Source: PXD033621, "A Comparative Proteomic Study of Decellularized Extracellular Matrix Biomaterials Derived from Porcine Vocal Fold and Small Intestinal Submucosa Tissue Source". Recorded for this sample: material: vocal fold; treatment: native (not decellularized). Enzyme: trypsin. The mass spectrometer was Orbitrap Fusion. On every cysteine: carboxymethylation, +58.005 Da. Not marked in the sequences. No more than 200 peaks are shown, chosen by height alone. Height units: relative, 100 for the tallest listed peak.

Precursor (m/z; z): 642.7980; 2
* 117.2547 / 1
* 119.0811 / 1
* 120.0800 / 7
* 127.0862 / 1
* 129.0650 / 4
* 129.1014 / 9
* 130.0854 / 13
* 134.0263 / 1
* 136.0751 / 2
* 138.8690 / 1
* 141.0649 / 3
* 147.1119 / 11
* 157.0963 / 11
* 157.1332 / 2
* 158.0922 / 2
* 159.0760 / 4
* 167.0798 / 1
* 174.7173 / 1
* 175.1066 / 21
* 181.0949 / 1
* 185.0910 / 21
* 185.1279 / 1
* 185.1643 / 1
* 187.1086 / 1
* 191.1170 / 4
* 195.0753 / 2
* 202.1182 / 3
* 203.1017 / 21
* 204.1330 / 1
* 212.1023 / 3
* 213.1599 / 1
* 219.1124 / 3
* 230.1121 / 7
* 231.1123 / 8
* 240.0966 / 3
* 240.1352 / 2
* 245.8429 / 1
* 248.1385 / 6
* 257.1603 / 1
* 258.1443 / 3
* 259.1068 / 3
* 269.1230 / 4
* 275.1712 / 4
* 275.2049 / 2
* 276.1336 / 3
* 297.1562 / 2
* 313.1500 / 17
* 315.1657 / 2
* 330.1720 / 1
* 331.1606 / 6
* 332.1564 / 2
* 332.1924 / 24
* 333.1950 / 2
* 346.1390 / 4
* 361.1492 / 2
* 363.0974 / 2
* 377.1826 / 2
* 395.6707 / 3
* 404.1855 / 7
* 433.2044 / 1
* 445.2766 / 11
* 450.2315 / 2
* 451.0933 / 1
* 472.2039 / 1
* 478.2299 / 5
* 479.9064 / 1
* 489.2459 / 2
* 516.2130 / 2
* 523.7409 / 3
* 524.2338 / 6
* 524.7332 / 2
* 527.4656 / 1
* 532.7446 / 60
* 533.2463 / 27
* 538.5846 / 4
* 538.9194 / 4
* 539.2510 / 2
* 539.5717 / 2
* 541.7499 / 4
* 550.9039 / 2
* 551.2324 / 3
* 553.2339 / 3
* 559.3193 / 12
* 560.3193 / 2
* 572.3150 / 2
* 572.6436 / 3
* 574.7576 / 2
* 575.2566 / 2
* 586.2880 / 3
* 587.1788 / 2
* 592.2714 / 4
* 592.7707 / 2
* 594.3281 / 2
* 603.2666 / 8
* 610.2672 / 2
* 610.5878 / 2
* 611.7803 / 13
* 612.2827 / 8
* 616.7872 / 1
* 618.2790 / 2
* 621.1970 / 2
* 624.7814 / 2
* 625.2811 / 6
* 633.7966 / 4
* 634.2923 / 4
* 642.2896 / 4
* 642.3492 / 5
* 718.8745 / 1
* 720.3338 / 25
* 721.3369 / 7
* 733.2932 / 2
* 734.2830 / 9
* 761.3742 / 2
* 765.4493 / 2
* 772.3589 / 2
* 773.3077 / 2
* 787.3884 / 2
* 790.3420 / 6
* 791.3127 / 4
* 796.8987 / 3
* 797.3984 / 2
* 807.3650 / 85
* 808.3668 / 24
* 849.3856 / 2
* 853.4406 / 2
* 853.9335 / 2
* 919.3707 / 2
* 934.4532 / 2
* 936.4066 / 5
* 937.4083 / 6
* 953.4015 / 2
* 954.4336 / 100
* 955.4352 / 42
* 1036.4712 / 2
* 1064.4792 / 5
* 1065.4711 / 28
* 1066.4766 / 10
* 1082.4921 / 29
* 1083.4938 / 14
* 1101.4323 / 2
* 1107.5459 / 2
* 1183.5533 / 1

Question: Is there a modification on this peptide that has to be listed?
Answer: No, none to report.

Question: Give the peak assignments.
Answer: 147.1119 y1; 275.1712 y2; 332.1924 y3; 445.2766 y4; 559.3193 y5; 720.3338 y6; 807.3650 y7; 404.1855 y7++; 954.4336 y8; 1082.4921 y9; 541.7499 y9++; 592.2714 y10++; 203.1017 b2; 331.1606 b3; 478.2299 b4; 953.4015 b8; 129.1014 y1-H2O; 130.0854 y1-NH3; 257.1603 y2-H2O; 258.1443 y2-NH3; 315.1657 y3-NH3; 790.3420 y7-NH3; 395.6707 y7-NH3++; 937.4083 y8-NH3; 1064.4792 y9-H2O; 1065.4711 y9-NH3; 532.7446 y9-H2O++; 185.0910 b2-H2O; 313.1500 b3-H2O; 175.1066 a2; 450.2315 a4; 633.7966 precursor-H2O++; 202.1182 int TQ-CO; 212.1023 int TQ-H2O; 230.1121 int TQ; 248.1385 int QF-CO; 276.1336 int QF; 363.0974 int SCN; 377.1826 int TQF; 120.0800 imm F; 333.1950 y3 isotope; 533.2463 y9-H2O++ isotope; 560.3193 y5 isotope; 592.7707 y10++ isotope; 634.2923 precursor-H2O++ isotope; 721.3369 y6 isotope; 808.3668 y7 isotope; 955.4352 y8 isotope; 1066.4766 y9-NH3 isotope; 1083.4938 y9 isotope

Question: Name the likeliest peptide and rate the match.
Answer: {"TTQFSCNLGQK": "firm, 99%"}